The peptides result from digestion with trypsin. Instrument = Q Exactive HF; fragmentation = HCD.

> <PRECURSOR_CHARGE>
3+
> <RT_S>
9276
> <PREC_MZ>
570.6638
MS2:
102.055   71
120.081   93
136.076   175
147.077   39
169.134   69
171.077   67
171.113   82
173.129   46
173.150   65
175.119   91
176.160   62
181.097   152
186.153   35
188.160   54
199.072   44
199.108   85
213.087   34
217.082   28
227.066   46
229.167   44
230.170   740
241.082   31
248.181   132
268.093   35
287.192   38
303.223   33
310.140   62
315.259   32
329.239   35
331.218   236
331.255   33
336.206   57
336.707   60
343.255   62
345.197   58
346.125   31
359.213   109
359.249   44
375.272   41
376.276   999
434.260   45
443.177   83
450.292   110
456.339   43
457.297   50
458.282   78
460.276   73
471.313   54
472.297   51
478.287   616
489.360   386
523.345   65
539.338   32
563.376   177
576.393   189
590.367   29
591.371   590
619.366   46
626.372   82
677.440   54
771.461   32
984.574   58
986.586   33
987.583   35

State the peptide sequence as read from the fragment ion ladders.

Neutral precursor mass: 1708.970 Da, from m/z 570.6638 at charge 3+.

The y-ion series, read from the C-terminus, with a start of 19.018 (water plus a proton):
y1 376.276: +357.258 = K(+229.16)
y2 489.360: +113.084 = L/I
y3 576.393: +87.033 = S
y4 677.440: +101.047 = T
How far from the last y ion to MH+? 1032.54 = residues left unassigned

b ions: N-terminus first, starting mass one proton (1.007):
b1 331.218: +330.211 = T with the terminal +229.16
b2 478.287: +147.069 = F
b3 591.371: +113.084 = L/I

From b 591.371, y 677.440 and the neutral mass: 442.17 = residues left unassigned

That gives (+229.16)-TFL(442.17 Da)TSLK(+229.16); these steps do not settle the rest. Read L as L or I.

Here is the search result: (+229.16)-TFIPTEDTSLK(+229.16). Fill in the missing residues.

Gap 442.17 -> PTED (442.170)
Calculated mass 1708.965 Da; observed 1708.970 Da.

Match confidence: 0.99
Ions assigned: 102.055 [immonium E] | 120.081 [immonium F] | 171.113 [internal-PT-CO] | 181.097 [internal-PT-H2O] | 199.072 [internal-DT-H2O] | 199.108 [internal-PT] | 217.082 [internal-DT] | 230.170 [cleaved tag] | 303.223 [a1] | 331.218 [b1] | 346.125 [internal-TED] | 359.249 [y1-NH3] | 376.276 [y1] | 443.177 [internal-PTED] | 450.292 [a2] | 460.276 [b2-H2O] | 478.287 [b2] | 489.360 [y2] | 563.376 [a3] | 576.393 [y3] | 591.371 [b3] | 677.440 [y4] | 771.461 [b5-H2O]